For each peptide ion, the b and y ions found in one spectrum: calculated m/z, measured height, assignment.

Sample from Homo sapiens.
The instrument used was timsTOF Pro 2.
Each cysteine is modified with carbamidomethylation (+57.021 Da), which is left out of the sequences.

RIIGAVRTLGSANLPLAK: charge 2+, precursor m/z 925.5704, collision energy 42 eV
270.19 999 = b2; 1339.81 907 = y13;
440.30 808 = b4; 511.34 572 = b5;
1467.86 541 = y15; 1195.73 519 = b12;
383.28 473 = b3; 1410.84 336 = y14;
655.41 92 = y6

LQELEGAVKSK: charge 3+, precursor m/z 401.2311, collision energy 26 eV
359.71 999 = y7^2+; 589.37 881 = y6;
528.29 627 = b10^2+; 461.31 575 = y4;
831.49 424 = y8; 371.19 418 = b3;
718.41 392 = y7; 362.24 327 = y3;
532.35 170 = y5

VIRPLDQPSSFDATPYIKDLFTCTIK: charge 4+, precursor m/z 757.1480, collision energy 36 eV
503.79 999 = b9^2+; 460.27 916 = b8^2+;
893.46 770 = y15^2+; 835.94 756 = y14^2+;
1102.55 749 = y19^2+; 800.43 742 = y13^2+;
749.90 721 = y12^2+; 694.42 666 = b6;
1010.51 666 = y17^2+; 411.75 645 = b7^2+;
1054.02 645 = y18^2+; 966.99 638 = y16^2+;
822.48 611 = b7; 369.26 583 = b3;
579.40 548 = b5; 1006.57 527 = b9;
622.32 493 = y5; 997.50 458 = y8;
499.25 451 = y8^2+; 701.38 437 = y11^2+;
1498.80 319 = y12; 894.45 187 = b16^2+

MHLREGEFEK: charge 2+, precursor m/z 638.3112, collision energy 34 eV
1000.47 999 = b8; 1007.52 908 = y8;
853.40 879 = b7; 269.11 651 = b2;
276.16 651 = y2; 738.33 611 = y6;
1129.51 582 = b9; 382.19 542 = b3;
538.29 354 = b4; 1144.57 280 = y9;
609.29 240 = y5; 423.22 51 = y3

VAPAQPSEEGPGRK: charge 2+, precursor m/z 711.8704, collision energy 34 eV
467.26 999 = b5; 956.48 746 = y9;
514.31 546 = y5; 780.39 473 = b8;
1252.63 414 = y12; 1084.54 312 = y10;
909.43 244 = b9; 859.43 58 = y8

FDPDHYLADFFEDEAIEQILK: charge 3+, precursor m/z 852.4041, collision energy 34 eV
743.47 999 = y6; 373.28 766 = y3;
537.73 722 = b9^2+; 684.80 663 = b11^2+;
1221.52 653 = b10; 480.22 608 = b8^2+;
1334.68 588 = y11; 906.87 579 = b15^2+;
475.18 564 = b4; 630.38 559 = y5;
260.20 534 = y2; 1058.57 529 = y9;
963.42 495 = b16^2+; 1205.05 495 = b20^2+;
749.32 485 = b12^2+; 814.50 470 = y7;
871.35 470 = b14^2+; 444.70 455 = b7^2+;
1187.62 455 = y10; 806.83 420 = b13^2+;
407.76 406 = y7^2+; 943.55 376 = y8;
611.26 371 = b10^2+; 1027.94 361 = b17^2+;
1074.45 351 = b9; 1368.59 341 = b11;
612.24 331 = b5; 1497.63 311 = b12;
501.34 287 = y4; 959.43 262 = b8;
1612.66 232 = b13; 888.39 228 = b7;
667.85 109 = y11^2+; 1147.05 104 = y19^2+

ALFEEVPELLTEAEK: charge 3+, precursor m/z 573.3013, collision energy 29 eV
689.35 999 = b6; 577.28 811 = y5;
690.37 778 = y6; 515.28 392 = y9^2+;
476.24 322 = y4; 1028.53 315 = b9;
289.15 283 = y5^2+; 915.45 279 = b8;
347.19 275 = y3; 590.28 267 = b5;
803.45 243 = y7; 461.24 186 = b4;
786.40 184 = b7; 1029.55 136 = y9;
932.49 131 = y8; 332.20 111 = b3;
1257.66 77 = y11

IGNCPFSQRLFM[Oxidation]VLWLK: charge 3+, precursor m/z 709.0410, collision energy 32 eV
675.39 999 = y10^2+; 840.97 987 = y13^2+;
611.36 957 = y9^2+; 840.42 748 = b14^2+;
920.98 676 = y14^2+; 978.01 562 = y15^2+;
933.46 557 = b15^2+; 718.91 539 = y11^2+;
792.44 539 = y12^2+; 445.19 520 = b4;
783.88 497 = b13^2+; 689.31 461 = b6;
1006.52 425 = y16^2+; 446.28 383 = y3;
805.46 281 = y6; 1065.62 215 = y8